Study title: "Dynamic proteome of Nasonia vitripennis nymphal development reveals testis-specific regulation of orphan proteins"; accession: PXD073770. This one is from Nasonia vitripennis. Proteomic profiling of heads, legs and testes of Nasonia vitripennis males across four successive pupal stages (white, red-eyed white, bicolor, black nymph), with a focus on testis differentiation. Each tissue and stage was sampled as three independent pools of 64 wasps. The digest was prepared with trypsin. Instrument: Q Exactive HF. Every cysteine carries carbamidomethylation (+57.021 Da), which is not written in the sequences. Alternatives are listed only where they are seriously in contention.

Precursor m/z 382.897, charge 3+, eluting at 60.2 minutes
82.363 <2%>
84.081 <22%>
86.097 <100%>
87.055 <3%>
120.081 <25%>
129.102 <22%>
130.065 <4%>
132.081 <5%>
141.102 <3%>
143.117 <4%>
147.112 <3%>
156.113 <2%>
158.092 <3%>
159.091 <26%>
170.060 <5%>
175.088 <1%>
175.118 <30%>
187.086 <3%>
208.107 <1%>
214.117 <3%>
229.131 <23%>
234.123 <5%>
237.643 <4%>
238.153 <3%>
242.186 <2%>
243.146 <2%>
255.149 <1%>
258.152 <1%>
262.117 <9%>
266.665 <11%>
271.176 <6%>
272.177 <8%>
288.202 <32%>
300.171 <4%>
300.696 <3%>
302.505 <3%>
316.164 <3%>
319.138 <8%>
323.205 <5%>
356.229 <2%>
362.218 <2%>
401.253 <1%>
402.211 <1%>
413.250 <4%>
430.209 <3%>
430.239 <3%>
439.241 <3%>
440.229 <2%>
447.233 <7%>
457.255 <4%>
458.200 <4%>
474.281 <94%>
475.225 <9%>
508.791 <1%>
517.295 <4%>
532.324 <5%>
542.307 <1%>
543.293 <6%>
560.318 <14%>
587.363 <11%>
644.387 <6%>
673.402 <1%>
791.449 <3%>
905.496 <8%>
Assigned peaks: 84.08 -> immonium K-17 | 86.10 -> immonium L/I | 87.06 -> immonium N | 120.08 -> immonium F | 158.09 -> y1-17 | 159.09 -> immonium W | 175.12 -> y1 | 229.13 -> y3-17(2+) | 234.12 -> int NF-28 | 237.64 -> y3(2+) | 242.19 -> b2 | 243.15 -> b4-18(2+) | 262.12 -> int NF | 271.18 -> y2-17 | 272.18 -> int IW-28 | 288.20 -> y2 | 300.17 -> int IW | 302.51 -> y7(3+) | 319.14 -> int NFG | 356.23 -> b3 | 430.24 -> b7(2+) | 447.23 -> int KNFG | 457.26 -> y3-17 | 474.28 -> y3 | 508.79 -> y8-17(2+) | 517.30 -> y8(2+) | 532.32 -> a5 | 542.31 -> b5-18 | 543.29 -> b5-17 | 560.32 -> b5 | 587.36 -> y4 | 644.39 -> y5 | 673.40 -> b6 | 791.45 -> y6 | 905.50 -> y7
Best candidate: IKNFGIWLR
Est. probability: 99%
Mods: none | Intensity explained: 81% | Bonds covered: 8 of 8 | Stretches of unproven order: none